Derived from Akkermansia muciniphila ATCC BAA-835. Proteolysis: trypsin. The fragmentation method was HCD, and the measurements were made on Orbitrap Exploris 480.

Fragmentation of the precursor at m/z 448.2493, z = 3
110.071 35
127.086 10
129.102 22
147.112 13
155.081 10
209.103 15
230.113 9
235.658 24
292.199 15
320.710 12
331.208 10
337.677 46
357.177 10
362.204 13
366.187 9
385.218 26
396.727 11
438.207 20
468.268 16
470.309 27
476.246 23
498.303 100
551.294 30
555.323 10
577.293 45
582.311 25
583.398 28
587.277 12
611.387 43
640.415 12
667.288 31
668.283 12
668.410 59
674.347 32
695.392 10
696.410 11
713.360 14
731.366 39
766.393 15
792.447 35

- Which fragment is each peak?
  [(331.208, "y3"), (468.268, "y4"), (582.311, "y5"), (695.392, "y6"), (792.447, "y7"), (396.727, "y7^2"), (209.103, "b2"), (438.207, "b4"), (551.294, "b5"), (110.071, "immonium H")]

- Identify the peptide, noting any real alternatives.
  HATQLPLNHVGR (confidence 99%)

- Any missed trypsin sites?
  None.